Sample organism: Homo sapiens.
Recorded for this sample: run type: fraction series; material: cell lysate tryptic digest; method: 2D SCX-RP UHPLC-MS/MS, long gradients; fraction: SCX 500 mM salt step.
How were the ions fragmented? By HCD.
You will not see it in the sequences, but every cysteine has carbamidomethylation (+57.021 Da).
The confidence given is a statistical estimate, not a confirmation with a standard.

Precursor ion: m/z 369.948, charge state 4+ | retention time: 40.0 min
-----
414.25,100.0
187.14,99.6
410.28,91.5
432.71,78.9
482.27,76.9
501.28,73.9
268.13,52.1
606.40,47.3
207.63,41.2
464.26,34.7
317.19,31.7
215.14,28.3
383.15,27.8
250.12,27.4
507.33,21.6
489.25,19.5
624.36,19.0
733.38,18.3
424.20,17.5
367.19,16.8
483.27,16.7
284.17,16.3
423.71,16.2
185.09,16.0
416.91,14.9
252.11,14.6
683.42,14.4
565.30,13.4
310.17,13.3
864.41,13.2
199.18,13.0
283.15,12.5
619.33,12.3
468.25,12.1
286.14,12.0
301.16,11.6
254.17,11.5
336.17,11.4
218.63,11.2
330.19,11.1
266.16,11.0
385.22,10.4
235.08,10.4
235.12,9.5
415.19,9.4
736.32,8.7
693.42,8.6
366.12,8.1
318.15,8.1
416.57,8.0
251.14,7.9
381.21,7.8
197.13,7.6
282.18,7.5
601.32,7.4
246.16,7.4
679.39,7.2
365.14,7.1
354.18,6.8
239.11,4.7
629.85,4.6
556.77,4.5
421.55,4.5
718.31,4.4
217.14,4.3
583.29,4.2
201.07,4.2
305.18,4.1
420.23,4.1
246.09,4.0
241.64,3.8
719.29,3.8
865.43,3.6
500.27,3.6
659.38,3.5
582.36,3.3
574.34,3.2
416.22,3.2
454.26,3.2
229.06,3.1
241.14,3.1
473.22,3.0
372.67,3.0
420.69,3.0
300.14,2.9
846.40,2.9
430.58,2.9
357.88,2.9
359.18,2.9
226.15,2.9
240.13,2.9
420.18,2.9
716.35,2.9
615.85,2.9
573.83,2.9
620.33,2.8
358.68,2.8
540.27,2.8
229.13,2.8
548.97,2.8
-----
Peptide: TLPSTIMNHPTHK (very strong)
Modifications: none | Molecular formula: C64H105N19O19S | Share of listed intensity explained: 44% | Cleavages seen: 9 of 12 | Taxon: Homo sapiens | Neutral mass: 1475.763 Da | Order taken from the database: T1-L2, S4-T5, H12-K13
Ion assignments: {"y2": 284.17, "y3": 385.22, "y4": 482.27, "y4^2": 241.64, "y5": 619.33, "y5^2": 310.17, "y6": 733.38, "y6^2": 367.19, "y7": 864.41, "y7^2": 432.71, "y8^2": 489.25, "y10^2": 583.29, "y11^3": 421.55, "b2": 215.14, "b5": 500.27, "y2-H2O": 266.16, "y4-H2O": 464.26, "y5-H2O": 601.32, "y5-H2O^2": 301.16, "y6-NH3": 716.35, "y6-NH3^2": 358.68, "y7-H2O": 846.40, "y7-H2O^2": 423.71, "y7-NH3^2": 424.20, "b2-H2O": 197.13, "b4-H2O": 381.21, "a2": 187.14, "int(PST-H2O)": 268.13, "int(PST)": 286.14, "int(HPT-H2O)": 318.15, "int(HPT)": 336.17, "int(IMN)": 359.18, "int(MNH)": 383.15, "int(HPTH)": 473.22}